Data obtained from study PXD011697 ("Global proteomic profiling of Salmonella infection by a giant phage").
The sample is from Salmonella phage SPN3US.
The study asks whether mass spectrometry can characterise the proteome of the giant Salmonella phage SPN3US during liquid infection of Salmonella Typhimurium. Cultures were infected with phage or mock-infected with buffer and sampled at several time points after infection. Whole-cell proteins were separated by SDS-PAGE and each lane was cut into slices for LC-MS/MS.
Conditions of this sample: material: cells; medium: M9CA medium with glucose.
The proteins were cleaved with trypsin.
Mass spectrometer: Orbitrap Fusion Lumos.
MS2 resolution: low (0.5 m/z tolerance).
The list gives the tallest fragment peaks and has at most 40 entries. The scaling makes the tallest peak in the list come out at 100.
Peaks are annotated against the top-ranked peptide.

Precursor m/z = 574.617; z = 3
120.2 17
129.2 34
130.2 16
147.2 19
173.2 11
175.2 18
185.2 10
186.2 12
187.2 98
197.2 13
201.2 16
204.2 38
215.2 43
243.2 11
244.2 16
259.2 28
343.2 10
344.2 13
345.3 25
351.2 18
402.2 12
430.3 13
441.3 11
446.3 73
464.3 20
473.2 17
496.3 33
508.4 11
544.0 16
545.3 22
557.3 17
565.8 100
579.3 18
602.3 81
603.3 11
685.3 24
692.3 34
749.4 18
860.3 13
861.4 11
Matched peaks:
y_1 175.2
y_3 345.3
y_3 2+ 173.2
y_4 446.3
y_5 545.3
y_6 602.3
y_7 749.4
b_2 215.2
b_3 344.2
b_4 473.2
y_8-H2O 2+ 430.3
b_2-H2O 197.2
a_2 187.2
y_6 13C 603.3
Putative peptide: TLEEVTGDQM(+15.99)GVTGLR
Match probability: 99%
PTMs: oxidation on M10
Calculated monoisotopic mass: 1720.8302 Da
Matched intensity: 45%
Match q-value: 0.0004
Residues whose order the peaks leave open: T1-L2, V5-Q9, G14-L15